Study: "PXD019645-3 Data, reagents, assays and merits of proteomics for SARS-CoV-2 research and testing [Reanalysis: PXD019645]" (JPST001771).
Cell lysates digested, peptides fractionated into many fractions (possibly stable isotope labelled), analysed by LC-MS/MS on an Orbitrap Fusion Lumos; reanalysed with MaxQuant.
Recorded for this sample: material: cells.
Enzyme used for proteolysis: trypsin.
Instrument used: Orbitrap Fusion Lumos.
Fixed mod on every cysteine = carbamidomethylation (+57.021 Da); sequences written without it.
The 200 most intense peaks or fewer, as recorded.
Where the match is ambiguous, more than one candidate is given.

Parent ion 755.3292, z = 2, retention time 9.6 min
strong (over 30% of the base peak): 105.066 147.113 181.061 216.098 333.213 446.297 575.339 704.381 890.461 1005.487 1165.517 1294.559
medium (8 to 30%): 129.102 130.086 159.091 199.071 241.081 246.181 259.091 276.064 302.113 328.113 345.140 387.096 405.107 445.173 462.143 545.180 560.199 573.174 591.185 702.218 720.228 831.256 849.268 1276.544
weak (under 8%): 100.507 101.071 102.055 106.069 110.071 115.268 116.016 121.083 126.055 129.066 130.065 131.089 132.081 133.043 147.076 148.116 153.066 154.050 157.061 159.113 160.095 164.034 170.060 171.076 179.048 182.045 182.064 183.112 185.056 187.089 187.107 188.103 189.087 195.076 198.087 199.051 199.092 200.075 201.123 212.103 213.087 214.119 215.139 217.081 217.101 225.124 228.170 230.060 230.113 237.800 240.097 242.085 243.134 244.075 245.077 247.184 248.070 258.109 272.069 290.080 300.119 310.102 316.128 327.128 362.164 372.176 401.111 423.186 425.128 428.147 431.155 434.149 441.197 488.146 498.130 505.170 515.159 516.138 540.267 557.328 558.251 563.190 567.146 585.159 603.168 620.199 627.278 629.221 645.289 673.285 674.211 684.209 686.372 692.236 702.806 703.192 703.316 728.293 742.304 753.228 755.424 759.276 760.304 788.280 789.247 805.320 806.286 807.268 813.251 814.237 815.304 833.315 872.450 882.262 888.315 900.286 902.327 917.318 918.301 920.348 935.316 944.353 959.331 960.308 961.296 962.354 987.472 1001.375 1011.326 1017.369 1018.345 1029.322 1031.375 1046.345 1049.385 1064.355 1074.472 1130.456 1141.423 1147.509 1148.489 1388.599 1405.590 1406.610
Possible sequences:
  SQECDWEEISVK (99%)
Mods: only the fixed ones
Theoretical neutral mass: 1508.6453 Da
Error: -1.0 ppm
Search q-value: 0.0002
Interpreted peaks:
- 147.113: y1
- 246.181: y2
- 333.213: y3
- 446.297: y4
- 575.339: y5
- 704.381: y6
- 890.461: y7
- 1005.487: y8
- 1165.517: y9
- 1294.559: y10
- 216.098: b2
- 345.140: b3
- 505.170: b4
- 620.199: b5
- 935.316: b7
- 1064.355: b8
- 129.102: y1-H2O
- 130.086: y1-NH3
- 228.170: y2-H2O
- 557.328: y5-H2O
- 686.372: y6-H2O
- 872.450: y7-H2O
- 987.472: y8-H2O
- 1147.509: y9-H2O
- 1148.489: y9-NH3
- 1276.544: y10-H2O
- 1405.590: y11-NH3
- 702.806: y11-H2O++
- 198.087: b2-H2O
- 199.071: b2-NH3
- 327.128: b3-H2O
- 328.113: b3-NH3
- 488.146: b4-NH3
- 603.168: b5-NH3
- 789.247: b6-NH3
- 1046.345: b8-H2O
- 188.103: a2
- 159.113: int. SV-CO
- 183.112: int. IS-H2O
- 187.107: int. SV
- 201.123: int. IS
- 215.139: int. EI-CO
- 225.124: int. EI-H2O
- 230.113: int. QE-CO
- 240.097: int. QE-H2O
- 241.081: int. EE-H2O
- 243.134: int. EI
- 248.070: int. CD-CO
- 258.109: int. QE
- 259.091: int. EE
- 272.069: int. EC-H2O
- 276.064: int. CD
- 290.080: int. EC
- 302.113: int. DW
- 316.128: int. WE
- 372.176: int. EEI
- 387.096: int. ECD-H2O
- 405.107: int. ECD
- 431.155: int. DWE
- 445.173: int. WEE
- 462.143: int. CDW
- 558.251: int. WEEI
- 560.199: int. DWEE
- 591.185: int. ECDW
- 101.071: imm. Q
- 102.055: imm. E
- 133.043: imm. C(cam)
- 159.091: imm. W
- 131.089: y1-NH3 iso1
- 148.116: y1 iso1
- 160.095: imm. W iso1
- 199.092: b2-H2O iso1
- 200.075: b2-NH3 iso1
- 217.101: b2 iso1
- 242.085: int. EE-H2O iso1
- 247.184: y2 iso1